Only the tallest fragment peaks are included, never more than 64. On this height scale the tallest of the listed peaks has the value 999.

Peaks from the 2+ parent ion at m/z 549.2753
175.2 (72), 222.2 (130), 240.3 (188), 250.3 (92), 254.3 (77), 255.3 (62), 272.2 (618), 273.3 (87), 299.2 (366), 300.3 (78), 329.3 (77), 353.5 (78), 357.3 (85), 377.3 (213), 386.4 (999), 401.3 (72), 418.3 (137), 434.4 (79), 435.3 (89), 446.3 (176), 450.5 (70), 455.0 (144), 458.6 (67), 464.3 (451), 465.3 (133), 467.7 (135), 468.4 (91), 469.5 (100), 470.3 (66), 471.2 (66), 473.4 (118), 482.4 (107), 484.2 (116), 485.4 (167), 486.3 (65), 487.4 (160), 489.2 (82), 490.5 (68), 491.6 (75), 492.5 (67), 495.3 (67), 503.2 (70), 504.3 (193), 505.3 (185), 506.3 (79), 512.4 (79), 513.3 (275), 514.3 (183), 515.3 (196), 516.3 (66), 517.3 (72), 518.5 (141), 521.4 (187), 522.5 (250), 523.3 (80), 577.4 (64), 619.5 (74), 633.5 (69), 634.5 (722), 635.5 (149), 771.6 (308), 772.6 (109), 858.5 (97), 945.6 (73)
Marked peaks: 240.3 y2, 299.2 a2, 353.5 y3, 386.4 y7²⁺, 446.3 b3-H2O, 464.3 b3, 465.3 b3 M+1, 473.4 y4-NH3 or b8²⁺, 490.5 y4, 521.4 b4, 577.4 y5, 634.5 y6, 635.5 y6 M+1, 771.6 y7, 772.6 y7 M+1, 858.5 b7, 945.6 b8
Shortlist:
- YYHGSHLSK(+6) | 0.99
Modified residues: a heavy SILAC label on K9
Calculated monoisotopic mass: 1096.5397 Da
Matched intensity: 43%
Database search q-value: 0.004
Source protein: Glycerophosphocholine acyltransferase 1 (GPC1, P48236)
Residues: 37-45
Order not fixed by the main ion series: none

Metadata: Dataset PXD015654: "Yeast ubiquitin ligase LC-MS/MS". This one is from Saccharomyces cerevisiae. The sample: material: cells; medium: synthetic complete medium (SILAC light/heavy); time: early logarithmic phase. The proteins had been digested by trypsin. Which instrument and fragmentation? LTQ Orbitrap Velos and CID. MS2 resolution: low (0.5 m/z tolerance).